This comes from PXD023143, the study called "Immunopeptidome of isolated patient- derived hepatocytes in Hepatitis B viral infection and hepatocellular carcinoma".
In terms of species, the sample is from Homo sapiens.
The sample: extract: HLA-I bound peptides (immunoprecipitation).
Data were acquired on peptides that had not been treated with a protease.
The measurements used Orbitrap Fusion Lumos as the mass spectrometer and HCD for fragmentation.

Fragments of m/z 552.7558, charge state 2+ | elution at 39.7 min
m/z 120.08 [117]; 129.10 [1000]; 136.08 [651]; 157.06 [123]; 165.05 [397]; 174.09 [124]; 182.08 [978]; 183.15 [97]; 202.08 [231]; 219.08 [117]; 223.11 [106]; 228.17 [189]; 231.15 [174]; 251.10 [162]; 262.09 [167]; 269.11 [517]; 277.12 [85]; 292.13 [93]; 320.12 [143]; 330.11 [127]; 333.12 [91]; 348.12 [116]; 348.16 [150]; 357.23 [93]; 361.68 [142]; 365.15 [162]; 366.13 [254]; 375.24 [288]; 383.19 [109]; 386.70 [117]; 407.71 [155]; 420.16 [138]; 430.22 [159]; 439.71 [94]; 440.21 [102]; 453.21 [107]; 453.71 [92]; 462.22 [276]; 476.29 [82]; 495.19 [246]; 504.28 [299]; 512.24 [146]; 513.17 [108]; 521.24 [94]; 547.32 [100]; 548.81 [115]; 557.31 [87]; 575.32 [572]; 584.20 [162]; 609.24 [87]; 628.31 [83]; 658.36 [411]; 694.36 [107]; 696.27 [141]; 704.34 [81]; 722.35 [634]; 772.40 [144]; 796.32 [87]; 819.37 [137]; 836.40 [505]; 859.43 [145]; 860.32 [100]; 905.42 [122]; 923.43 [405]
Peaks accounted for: 120.08 immonium F | 136.08 immonium Y | 174.09 NS-CO internal | 182.08 y1 | 202.08 NS internal | 219.08 AM(+15.99) internal | 228.17 b2 | 251.10 y2-H2O | 262.09 M(+15.99)N internal | 269.11 y2 | 277.12 FE internal | 330.11 EAM(+15.99)-H2O internal | 333.12 AM(+15.99)N internal | 348.12 EAM(+15.99) internal | 348.16 FEA internal | 357.23 b3-H2O | 361.68 b6^2 | 365.15 y3-H2O | 366.13 y3-NH3 | 375.24 b3 | 420.16 AM(+15.99)NS internal | 453.21 b8-H2O^2 | 453.71 b8-NH3^2 | 462.22 b8^2 | 476.29 a4 | 495.19 FEAM(+15.99) internal | 504.28 b4 | 513.17 y4-NH3 | 547.32 a5 | 557.31 b5-H2O | 575.32 b5 | 584.20 y5-NH3 | 658.36 b6-CH4SO | 694.36 a6 | 704.34 b6-H2O | 722.35 b6 | 772.40 b7-CH4SO | 819.37 b7-NH3 | 836.40 b7 | 859.43 b8-CH4SO | 860.32 y7-NH3 | 905.42 b8-H2O | 923.43 b8
Ranked matches:
#1 KVFEAM(+15.99)NSY	very high, 99%
Elemental formula: C49H73N11O16S | Matched intensity: 73% | Bonds covered: 7 of 8